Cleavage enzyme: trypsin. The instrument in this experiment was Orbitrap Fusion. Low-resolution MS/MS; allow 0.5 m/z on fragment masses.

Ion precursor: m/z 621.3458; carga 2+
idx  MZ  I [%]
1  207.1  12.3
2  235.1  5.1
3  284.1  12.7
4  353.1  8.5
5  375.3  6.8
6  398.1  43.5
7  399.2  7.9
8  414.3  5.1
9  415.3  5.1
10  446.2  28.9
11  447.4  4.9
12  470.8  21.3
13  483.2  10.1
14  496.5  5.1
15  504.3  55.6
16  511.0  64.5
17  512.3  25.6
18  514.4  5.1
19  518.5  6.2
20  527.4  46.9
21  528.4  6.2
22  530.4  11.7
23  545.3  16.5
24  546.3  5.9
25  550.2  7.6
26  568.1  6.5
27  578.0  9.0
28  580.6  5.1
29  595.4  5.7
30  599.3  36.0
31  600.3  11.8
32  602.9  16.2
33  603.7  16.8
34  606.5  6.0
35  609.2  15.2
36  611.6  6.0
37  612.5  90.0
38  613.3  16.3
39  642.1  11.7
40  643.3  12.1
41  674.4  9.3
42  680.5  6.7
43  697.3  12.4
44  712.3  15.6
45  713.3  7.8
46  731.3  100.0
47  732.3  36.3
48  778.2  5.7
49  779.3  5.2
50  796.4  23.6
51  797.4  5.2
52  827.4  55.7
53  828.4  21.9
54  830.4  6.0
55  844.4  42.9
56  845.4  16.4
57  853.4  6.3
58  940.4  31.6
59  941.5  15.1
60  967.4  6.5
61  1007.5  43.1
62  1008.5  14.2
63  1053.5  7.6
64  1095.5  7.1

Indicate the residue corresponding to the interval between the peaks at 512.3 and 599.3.
A residue mass of 87.0, that of serine (S), matches the observed gap of 87.0.

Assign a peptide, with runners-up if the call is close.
{"STIIDISHSLR": "firm, 99%"}

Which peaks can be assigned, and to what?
{"b_3-18": 284.1, "y_3": 375.3, "y_7(2+)": 414.3, "y_8(2+)": 470.8, "y_4": 512.3, "y_9(2+)": 527.4, "b_5": 530.4, "y_10(2+)": 578.0, "y_5": 599.3, "y_5 iso1": 600.3, "precursor-18(2+)": 612.5, "b_6": 643.3, "y_6": 712.3, "y_6 iso1": 713.3, "y_7": 827.4, "y_7 iso1": 828.4, "y_8": 940.4, "y_8 iso1": 941.5, "y_9": 1053.5}

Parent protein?
Uncharacterized protein (KP509_07G021900, A0A8T2U994), residues 53 to 63.

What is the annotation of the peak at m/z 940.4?
Ion: y_8. m/z: 940.4. Corresponds to the last 8 residues (IDISHSLR), charge 1+.